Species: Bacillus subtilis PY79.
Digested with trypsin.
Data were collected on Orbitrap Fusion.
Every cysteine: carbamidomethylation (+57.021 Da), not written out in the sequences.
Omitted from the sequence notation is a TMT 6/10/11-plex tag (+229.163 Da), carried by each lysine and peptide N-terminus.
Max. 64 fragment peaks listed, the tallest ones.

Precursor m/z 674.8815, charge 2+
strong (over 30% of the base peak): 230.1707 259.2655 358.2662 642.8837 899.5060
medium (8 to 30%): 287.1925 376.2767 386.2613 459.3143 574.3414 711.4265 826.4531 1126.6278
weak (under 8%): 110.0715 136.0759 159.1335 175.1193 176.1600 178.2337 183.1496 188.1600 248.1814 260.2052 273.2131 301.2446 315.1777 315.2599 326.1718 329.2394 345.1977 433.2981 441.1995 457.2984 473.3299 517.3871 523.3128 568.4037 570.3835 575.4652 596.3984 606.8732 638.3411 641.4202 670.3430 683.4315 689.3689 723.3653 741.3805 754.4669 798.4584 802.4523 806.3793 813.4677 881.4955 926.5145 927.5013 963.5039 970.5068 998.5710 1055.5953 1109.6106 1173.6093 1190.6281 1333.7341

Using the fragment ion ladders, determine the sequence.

Since the precursor at m/z 674.8815 has charge 2+, its neutral mass is 1347.748 Da.

Take water plus a proton (19.018) as the start and read the y series from the C-terminus:
y1 376.2767: +357.2589 = K(+229.16)
y2 523.3128: +147.0361 = M(+15.99)
y3 638.3411: +115.0283 = D
y? 963.5039: +325.1628 = a stretch that the mass alone does not identify
Last y ion to MH+: 385.25 = a gap consistent with R, or G + V, after taking off the terminal +229.16

b series | from N-terminus | start H+ (1.007):
b1 287.1925: +286.1852 = G with the terminal +229.16
b2 386.2613: +99.0688 = V
b4 596.3984: +210.1371 = a gap consistent with L/I + P
b5 711.4265: +115.0281 = D
b6 826.4531: +115.0266 = D
The gap from the last b ion to the whole peptide (MH+, less water) is 504.29, which corresponds to a gap consistent with K(+229.16) + M(+15.99)

Reading, N- to C-terminus: GV[210.1371]DDM[+15.9949]K (unresolved stretches are given as masses).

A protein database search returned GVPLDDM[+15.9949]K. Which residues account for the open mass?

210.1371 Da is PL, whose residues add up to 210.137.
Calculated mass 1347.747 Da; observed 1347.748 Da.

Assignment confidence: 0.99
Labelled peaks:
| m/z | ion |
|---|---|
| 376.2767 | y1 |
| 523.3128 | y2 |
| 638.3411 | y3 |
| 963.5039 | y6 |
| 287.1925 | b1 |
| 386.2613 | b2 |
| 596.3984 | b4 |
| 711.4265 | b5 |
| 826.4531 | b6 |
| 459.3143 | y2-64 |
| 574.3414 | y3-64 |
| 689.3689 | y4-64 |
| 802.4523 | y5-64 |
| 899.5060 | y6-64 |
| 998.5710 | y7-64 |
| 358.2662 | a2 |
| 568.4037 | a4 |
| 683.4315 | a5 |
| 798.4584 | a6 |
| 642.8837 | precursor-64^2+ |
| 326.1718 | int(PLD) |
| 441.1995 | int(PLDD) |
| 230.1707 | intact tag |